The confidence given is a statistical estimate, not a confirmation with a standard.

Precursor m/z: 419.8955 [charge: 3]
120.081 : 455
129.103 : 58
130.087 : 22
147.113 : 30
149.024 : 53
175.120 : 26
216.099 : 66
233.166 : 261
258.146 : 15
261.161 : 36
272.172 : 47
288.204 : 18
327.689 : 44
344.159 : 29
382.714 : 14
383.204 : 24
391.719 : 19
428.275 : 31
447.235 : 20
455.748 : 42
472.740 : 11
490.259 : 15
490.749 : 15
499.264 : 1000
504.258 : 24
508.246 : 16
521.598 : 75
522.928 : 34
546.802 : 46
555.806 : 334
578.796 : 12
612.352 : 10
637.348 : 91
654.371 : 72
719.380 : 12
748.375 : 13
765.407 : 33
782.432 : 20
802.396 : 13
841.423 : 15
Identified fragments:
ion	m/z
y1	175.120
y2	272.172
y3	428.275
y5	654.371
y5^2	327.689
y6	782.432
y6^2	391.719
y7^2	455.748
y8^2	499.264
y9^2	555.806
b2	261.161
y5-NH3	637.348
y6-NH3	765.407
y6-H2O^2	382.714
y6-NH3^2	383.204
y7-NH3^2	447.235
y8-H2O^2	490.259
y8-NH3^2	490.749
y9-H2O^2	546.802
a2	233.166
int. SQ	216.099
int. SQQ	344.159
Imm-F	120.081
Assignment: FLSQQPERPR
Match confidence: 99%
Elemental formula: C55H88N18O16
Calculated monoisotopic mass: 1256.6626 Da
Error: +1.7 ppm
Intensity explained: 86%
Source protein: Tartrate-resistant acid phosphatase type 5 (ACP5, P13686)
Residues: 167-176
Organism: Homo sapiens

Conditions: The specimen is from Homo sapiens. The data were collected using HCD fragmentation.